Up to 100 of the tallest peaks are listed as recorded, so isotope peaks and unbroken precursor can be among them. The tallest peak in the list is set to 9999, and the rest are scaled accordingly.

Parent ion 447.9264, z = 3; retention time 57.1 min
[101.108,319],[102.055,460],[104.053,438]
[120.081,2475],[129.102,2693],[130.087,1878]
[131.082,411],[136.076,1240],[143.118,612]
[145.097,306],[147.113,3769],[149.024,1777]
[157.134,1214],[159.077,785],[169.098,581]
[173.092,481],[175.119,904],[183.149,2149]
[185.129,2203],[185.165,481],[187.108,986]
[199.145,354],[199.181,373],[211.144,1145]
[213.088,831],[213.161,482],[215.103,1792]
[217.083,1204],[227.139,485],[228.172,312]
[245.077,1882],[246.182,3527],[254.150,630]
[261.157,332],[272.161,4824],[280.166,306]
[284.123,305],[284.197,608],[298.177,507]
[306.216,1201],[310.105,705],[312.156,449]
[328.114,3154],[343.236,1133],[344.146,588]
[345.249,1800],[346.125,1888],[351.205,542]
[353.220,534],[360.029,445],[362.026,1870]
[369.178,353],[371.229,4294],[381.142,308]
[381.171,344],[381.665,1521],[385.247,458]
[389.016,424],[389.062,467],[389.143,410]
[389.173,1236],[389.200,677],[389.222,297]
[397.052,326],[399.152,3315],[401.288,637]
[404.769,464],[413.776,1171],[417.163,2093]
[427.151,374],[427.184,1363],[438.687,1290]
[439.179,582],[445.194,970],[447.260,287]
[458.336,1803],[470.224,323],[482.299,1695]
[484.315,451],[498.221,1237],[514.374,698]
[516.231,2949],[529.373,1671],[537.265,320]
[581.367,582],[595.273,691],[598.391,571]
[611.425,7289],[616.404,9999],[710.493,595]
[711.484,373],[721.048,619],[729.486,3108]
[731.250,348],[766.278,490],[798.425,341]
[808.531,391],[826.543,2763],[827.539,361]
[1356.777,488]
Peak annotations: 147.113 y1, 246.182 y2, 345.249 y3, 458.336 y4, 529.373 y5, 616.404 y6, 729.486 y7, 826.543 y8, 413.776 y8 2+, 215.103 b2, 344.146 b3, 445.194 b4, 516.231 b5, 129.102 y1-H2O, 130.087 y1-NH3, 228.172 y2-H2O, 598.391 y6-H2O, 711.484 y7-H2O, 808.531 y8-H2O, 404.769 y8-H2O 2+, 427.184 b4-H2O, 498.221 b5-H2O, 595.273 b6-H2O, 187.108 a2, 254.150 int LSA-H2O, 272.161 int LSA, 280.166 int PLS-H2O, 284.197 int ALV, 298.177 int PLS, 328.114 int DET-H2O, 346.125 int DET, 371.229 int SALV, 385.247 int LSAL, 417.163 int DETA, 482.299 int PLSAL, 581.367 int PLSALV, 101.108 K immonium, 102.055 E immonium, 827.539 y8 iso1
ID: VDETAPLSALVVK (prob. 99%)
PTMs: none; Calculated mass: 1340.7551 Da; Error: +1.7 ppm; Explained intensity: 56%; Backbone bonds with an ion: 11 of 12; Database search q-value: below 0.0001; Protein: Elongation factor G (fusA, A0A0B7GUM4); Position in protein: 295-307

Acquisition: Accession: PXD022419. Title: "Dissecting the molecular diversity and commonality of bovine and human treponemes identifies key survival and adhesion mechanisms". Protein cleavage by trypsin. MS instrument: Q Exactive.